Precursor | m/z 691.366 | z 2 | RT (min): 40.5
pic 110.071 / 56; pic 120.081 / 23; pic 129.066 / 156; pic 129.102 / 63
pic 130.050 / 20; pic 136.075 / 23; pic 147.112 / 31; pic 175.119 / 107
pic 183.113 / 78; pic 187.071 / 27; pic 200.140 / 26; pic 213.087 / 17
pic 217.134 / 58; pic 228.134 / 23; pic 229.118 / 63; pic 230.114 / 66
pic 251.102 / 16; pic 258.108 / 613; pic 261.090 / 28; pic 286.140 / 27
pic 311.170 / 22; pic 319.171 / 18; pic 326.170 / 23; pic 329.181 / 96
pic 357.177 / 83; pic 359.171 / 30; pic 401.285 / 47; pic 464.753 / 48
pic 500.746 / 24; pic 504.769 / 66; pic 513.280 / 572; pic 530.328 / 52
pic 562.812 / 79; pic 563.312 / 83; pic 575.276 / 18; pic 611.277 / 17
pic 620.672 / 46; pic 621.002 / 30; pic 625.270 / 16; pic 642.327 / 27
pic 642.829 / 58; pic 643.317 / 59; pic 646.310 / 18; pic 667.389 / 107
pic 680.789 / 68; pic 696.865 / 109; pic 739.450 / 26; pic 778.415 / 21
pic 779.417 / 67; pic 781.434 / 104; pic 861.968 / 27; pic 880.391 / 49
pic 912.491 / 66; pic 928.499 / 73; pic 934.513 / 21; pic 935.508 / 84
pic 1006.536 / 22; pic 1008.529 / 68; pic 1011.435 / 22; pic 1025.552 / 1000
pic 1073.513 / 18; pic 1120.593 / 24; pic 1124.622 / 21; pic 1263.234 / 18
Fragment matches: 110.071 H immonium | 120.081 F immonium | 129.066 b2 | 175.119 y1 | 187.071 int GE | 229.118 int EV | 230.114 a3 | 258.108 b3 | 286.140 int GEV | 326.170 int EVP | 329.181 a4 | 357.177 b4 | 359.171 int PFN | 401.285 y3 | 464.753 y7^2 | 504.769 y8-NH3^2 | 513.280 y8^2 | 530.328 y4 | 562.812 y9^2 | 563.312 y9^2 iso1 | 625.270 int PFNHE | 667.389 y5 | 781.434 y6 | 928.499 y7 | 1008.529 y8-NH3 | 1025.552 y8 | 1124.622 y9
Candidate peptides: {"AGEVPFNHEILR": "near certain, 99%"}
Calculated mass: 1380.7150 Da
Intensity explained: 73%
From protein: COP9 signalosome complex subunit 6 (COPS6, Q7L5N1)
Location: 247-258
Precursor neutral mass: 1380.717 Da
Residues whose order the peaks leave open: A1-G2

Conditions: The sample under study is from Homo sapiens. Fragmented using HCD.